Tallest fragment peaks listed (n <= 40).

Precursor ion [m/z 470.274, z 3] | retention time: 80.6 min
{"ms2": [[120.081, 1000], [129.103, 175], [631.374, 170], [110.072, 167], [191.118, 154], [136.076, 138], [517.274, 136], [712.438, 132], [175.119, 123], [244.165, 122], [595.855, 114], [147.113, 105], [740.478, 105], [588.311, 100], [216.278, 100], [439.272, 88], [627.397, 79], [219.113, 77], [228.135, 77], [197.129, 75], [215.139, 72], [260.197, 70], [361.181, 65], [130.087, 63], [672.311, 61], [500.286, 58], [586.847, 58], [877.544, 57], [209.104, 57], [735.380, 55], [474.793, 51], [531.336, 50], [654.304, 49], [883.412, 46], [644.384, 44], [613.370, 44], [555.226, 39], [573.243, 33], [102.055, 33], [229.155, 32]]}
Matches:
- FAELAHLVRPQK: confident
Modified residues: none | Monoisotopic mass: 1407.7987 Da | Bonds covered: 8 of 11 | Measured neutral mass: 1407.800 Da
Explained peaks: 147.113 = y1, 627.397 = y5, 740.478 = y6, 877.544 = y7, 439.272 = y7^2, 474.793 = y8^2, 531.336 = y9^2, 595.855 = y10^2, 631.374 = y11^2, 219.113 = b2, 129.103 = y1-H2O, 130.087 = y1-NH3, 586.847 = y10-H2O^2, 191.118 = a2, 209.104 = internal AH, 102.055 = Imm-E, 110.072 = Imm-H, 120.081 = Imm-F

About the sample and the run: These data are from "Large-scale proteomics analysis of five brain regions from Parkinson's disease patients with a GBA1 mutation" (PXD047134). Sample from Homo sapiens. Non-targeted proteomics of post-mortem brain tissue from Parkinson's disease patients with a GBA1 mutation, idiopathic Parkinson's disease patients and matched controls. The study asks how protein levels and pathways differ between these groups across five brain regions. Sample conditions: material: brain tissue; clinical group: idiopathic Parkinson's disease. The proteins underwent trypsin digestion. Recorded with HCD fragmentation (instrument: Q Exactive HF).